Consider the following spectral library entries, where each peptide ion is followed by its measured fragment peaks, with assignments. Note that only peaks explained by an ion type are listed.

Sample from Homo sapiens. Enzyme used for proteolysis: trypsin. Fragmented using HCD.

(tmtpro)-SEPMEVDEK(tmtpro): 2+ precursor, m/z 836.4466
(305.2161 561) tag ion
(358.1422 199) int(EPM)
(364.2533 118) a1
(392.2475 714) b1
(451.3234 758) y1
(493.2950 326) a2
(503.2782 125) b2-H2O
(521.2894 850) b2
(562.3544 145) y2-H2O
(580.3636 999) y2
(695.3900 371) y3
(749.3820 210) b4
(794.4590 214) y4
(827.9302 143) p-NH3 2+
(850.4284 136) a5
(878.4264 365) b5
(923.5018 157) y5
(924.5066 172) y5 M+1
(977.4960 145) b6
(1092.5201 284) b7
(1093.5203 353) b7 M+1
(1151.5946 303) y7
Estimated probability: 99%

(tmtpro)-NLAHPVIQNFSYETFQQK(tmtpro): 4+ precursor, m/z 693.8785
(110.0712 219) immonium H
(120.0805 999) immonium F
(136.0753 510) immonium Y
(169.1333 51) int(PV-CO)
(197.1280 69) int(PV)
(276.1335 59) int(FQ)
(293.1125 66) int(YE)
(305.2148 173) tag ion
(370.7232 182) b4 2+
(451.3207 965) y1
(468.7834 290) b6 2+
(525.3255 254) b7 2+
(532.3423 86) b2
(562.3527 170) y2-NH3
(579.3793 351) y2
(589.3542 292) b8 2+
(603.3795 312) b3
(646.3750 375) b9 2+
(690.4122 212) y3-NH3
(707.4380 157) y3
(712.4448 91) a4
(719.9090 156) b10 2+
(720.4104 199) b10 2+ M+1
(740.4377 461) b4
(754.4196 237) b11-H2O 2+
(754.9204 366) b11-NH3 2+
(763.4244 135) b11 2+
(763.9262 179) b11 2+ M+1
(836.4511 75) b12-NH3 2+
(854.5062 57) y4
(909.9784 61) y12-H2O 2+
(936.5583 90) b6
(951.4957 54) b14-NH3 2+
(1049.6460 69) b7
Estimated probability: 99%